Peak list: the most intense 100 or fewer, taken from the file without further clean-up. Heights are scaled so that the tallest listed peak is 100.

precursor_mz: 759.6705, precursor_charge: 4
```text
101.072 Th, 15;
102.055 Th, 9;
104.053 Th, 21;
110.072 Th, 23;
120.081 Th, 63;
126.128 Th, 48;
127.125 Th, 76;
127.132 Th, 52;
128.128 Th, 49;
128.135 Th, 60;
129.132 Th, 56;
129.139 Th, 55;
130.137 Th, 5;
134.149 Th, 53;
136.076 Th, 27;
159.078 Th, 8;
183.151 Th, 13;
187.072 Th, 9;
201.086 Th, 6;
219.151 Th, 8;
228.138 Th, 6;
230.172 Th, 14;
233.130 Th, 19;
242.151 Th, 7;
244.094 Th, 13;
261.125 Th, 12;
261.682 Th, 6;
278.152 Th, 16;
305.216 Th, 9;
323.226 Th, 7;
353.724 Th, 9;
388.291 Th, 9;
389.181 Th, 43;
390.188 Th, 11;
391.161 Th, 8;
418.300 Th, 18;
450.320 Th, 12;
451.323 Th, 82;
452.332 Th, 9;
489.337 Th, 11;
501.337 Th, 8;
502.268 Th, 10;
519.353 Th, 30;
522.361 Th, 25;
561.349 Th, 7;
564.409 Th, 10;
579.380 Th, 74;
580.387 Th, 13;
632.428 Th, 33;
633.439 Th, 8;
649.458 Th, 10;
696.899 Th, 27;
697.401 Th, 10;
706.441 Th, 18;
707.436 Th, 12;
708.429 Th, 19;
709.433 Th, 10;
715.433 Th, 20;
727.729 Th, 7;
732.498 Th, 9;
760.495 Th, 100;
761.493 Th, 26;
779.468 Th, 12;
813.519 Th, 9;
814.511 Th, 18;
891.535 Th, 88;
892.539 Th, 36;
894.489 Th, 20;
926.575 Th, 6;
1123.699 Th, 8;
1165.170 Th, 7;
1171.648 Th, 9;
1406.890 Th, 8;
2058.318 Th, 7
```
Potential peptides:
1. (tmtpro)-LTLQMPYQLFIGGEFVDAEGAK(tmtpro): 90%
Chemical formula: C128[13C]14H221N27[15N]4O39S; Monoisotopic mass: 3034.6335 Da; Mass error: +6.4 ppm; Matched intensity: 72%; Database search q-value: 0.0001; Precursor neutral mass: 3034.653 Da
Assignments:
m/z 451.323: y1
m/z 522.361: y2
m/z 261.682: y2++
m/z 579.380: y3
m/z 708.429: y4
m/z 779.468: y5
m/z 894.489: y6
m/z 418.300: b1
m/z 519.353: b2
m/z 632.428: b3
m/z 891.535: b5
m/z 501.337: b2-H2O
m/z 159.078: int. GE-CO
m/z 187.072: int. GE
m/z 201.086: int. AE
m/z 228.138: int. IGG
m/z 233.130: int. PY-CO
m/z 242.151: int. LQ
m/z 244.094: int. GGE
m/z 261.125: int. PY
m/z 389.181: int. PYQ
m/z 391.161: int. GGEF
m/z 502.268: int. PYQL
m/z 101.072: Q immonium
m/z 102.055: E immonium
m/z 104.053: M immonium
m/z 120.081: F immonium
m/z 136.076: Y immonium
m/z 305.216: tag ion
m/z 126.128: reporter ion
m/z 127.125: reporter ion
m/z 127.132: reporter ion
m/z 128.128: reporter ion
m/z 128.135: reporter ion
m/z 129.132: reporter ion
m/z 129.139: reporter ion
m/z 130.137: reporter ion
m/z 134.149: reporter ion
m/z 390.188: int. PYQ isotope
m/z 580.387: y3 isotope
m/z 709.433: y4 isotope
m/z 892.539: b5 isotope

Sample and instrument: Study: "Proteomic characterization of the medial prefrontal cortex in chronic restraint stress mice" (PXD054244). Source species: Mus musculus. Recorded for this sample: material: medial prefrontal cortex. The protein sample was treated with trypsin for digestion. These spectra were measured on Orbitrap Fusion Lumos.